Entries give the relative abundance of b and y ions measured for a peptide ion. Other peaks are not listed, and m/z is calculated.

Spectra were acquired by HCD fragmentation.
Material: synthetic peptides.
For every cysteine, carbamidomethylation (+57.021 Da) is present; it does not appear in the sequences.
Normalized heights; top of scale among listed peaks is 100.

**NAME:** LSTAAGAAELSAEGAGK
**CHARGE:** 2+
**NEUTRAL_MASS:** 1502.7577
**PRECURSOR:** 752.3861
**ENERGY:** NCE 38
mass/charge	Intensity	assignment
147.11	74	y1
201.12	72	b2
204.13	41	y2
275.17	24	y3
302.17	16	b3
332.19	100	y4
461.24	56	y5
532.27	67	y6
619.30	85	y7
732.39	64	y8
861.43	53	y9
932.47	80	y10
1003.51	26	y11
1060.53	97	y12
1131.56	58	y13
//

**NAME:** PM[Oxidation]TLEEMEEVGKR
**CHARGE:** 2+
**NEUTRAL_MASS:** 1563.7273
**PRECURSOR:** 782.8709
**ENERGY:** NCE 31
mass/charge	Intensity	assignment
175.12	67	y1
245.10	73	b2
346.14	36	b3
360.24	21	y3
459.23	15	b4
459.30	22	y4
588.35	19	y5
660.83	20	y11^2
734.34	20	y12^2
848.43	38	y7
977.47	64	y8
1106.51	85	y9
1219.60	36	y10
1320.65	100	y11
1467.68	13	y12
//

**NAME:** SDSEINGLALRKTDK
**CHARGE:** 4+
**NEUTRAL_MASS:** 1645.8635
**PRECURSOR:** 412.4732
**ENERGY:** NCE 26
mass/charge	Intensity	assignment
147.11	100	y1
203.07	41	b2
262.14	58	y2
290.10	15	b3
416.26	85	y7^2
419.14	34	b4
472.80	21	y8^2
501.31	79	y9^2
558.33	87	y10^2
614.87	34	y11^2
679.39	10	y12^2
831.50	12	y7
//

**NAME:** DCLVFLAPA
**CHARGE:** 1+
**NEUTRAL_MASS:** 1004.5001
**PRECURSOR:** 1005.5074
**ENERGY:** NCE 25
mass/charge	Intensity	assignment
187.11	18	y2
258.14	6	y3
276.06	11	b2
389.15	44	b3
488.22	57	b4
518.30	6	y5
635.29	48	b5
748.37	78	b6
819.41	100	b7
916.46	5	b8
//

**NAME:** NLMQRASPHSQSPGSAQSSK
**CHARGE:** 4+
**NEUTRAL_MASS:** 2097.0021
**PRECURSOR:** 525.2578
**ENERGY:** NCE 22
mass/charge	Intensity	assignment
147.11	4	y1
225.12	4	y4^2
228.13	20	b2
260.64	3	y5^2
304.16	4	y6^2
321.18	5	y3
381.19	25	y8^2
446.55	5	b12^3
449.24	9	y4
497.91	6	b14^3
580.62	12	y17^3
607.30	14	y6
624.30	100	y18^3
625.81	4	b11^2
643.33	3	b5
649.31	4	y13^2
661.99	18	y19^3
664.33	10	y7
669.32	27	b12^2
746.36	7	b14^2
761.38	8	y8
//

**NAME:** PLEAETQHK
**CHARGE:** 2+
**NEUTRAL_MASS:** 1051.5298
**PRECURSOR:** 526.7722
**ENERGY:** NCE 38
mass/charge	Intensity	assignment
147.11	60	y1
211.14	15	b2
284.17	100	y2
340.19	17	b3
412.23	10	y3
513.28	33	y4
713.36	29	y6
//

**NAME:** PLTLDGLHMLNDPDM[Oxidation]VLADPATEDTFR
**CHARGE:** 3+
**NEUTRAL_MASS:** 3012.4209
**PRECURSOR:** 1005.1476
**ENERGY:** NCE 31
mass/charge	Intensity	assignment
175.12	7	y1
211.14	13	b2
312.19	8	b3
423.24	10	y3
424.24	3	b8^2
468.72	10	y8^2
526.24	1	y9^2
538.26	6	y4
540.30	8	b5
660.83	11	b12^2
667.30	4	y5
710.41	2	b7
766.87	28	b14^2
768.35	8	y6
839.39	6	y7
840.39	31	b15^2
847.47	7	b8
889.93	10	b16^2
936.44	100	y8
946.47	3	b17^2
978.51	9	b9
1051.47	26	y9
1091.59	6	b10
1122.51	41	y10
1205.63	7	b11
1235.59	23	y11
1238.59	2	b23^2
1320.66	21	b12
1334.66	7	y12
1532.74	3	b14
//

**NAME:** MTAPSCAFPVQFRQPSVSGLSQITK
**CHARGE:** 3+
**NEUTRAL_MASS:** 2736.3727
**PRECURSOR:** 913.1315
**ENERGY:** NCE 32
mass/charge	Intensity	assignment
147.11	23	y1
233.10	14	b2
248.16	31	y2
304.13	6	b3
361.24	15	y3
746.44	6	y7
774.43	8	y14^2
833.47	7	y8
838.46	7	y15^2
936.52	100	y17^2
1010.05	36	y18^2
1045.57	18	y19^2
1116.63	16	y11
1125.59	27	y20^2
1169.10	28	y21^2
1217.63	29	y22^2
1872.03	6	y17
//

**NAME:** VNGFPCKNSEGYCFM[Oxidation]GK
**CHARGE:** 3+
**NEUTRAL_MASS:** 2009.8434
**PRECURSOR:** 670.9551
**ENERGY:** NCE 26
mass/charge	Intensity	assignment
136.07	2	Imm-Y
147.11	1	y1
204.13	2	y2
214.12	12	b2
271.14	12	b3
329.64	2	y5^2
351.17	1	y3
411.17	2	y6^2
418.21	7	b4
439.68	2	y7^2
498.24	5	y4
502.73	1	b9^2
567.26	1	b10^2
658.27	9	y5
668.79	2	y11^2
748.80	3	y12^2
757.31	1	b13^2
797.33	100	y13^2
821.33	3	y6
870.86	6	y14^2
878.35	16	y7
899.37	29	y15^2
917.43	1	b8
956.39	12	y16^2
1007.40	3	y8
1094.43	2	y9
1133.50	1	b10
1190.53	1	b11
1208.47	2	y10
1336.57	1	y11
//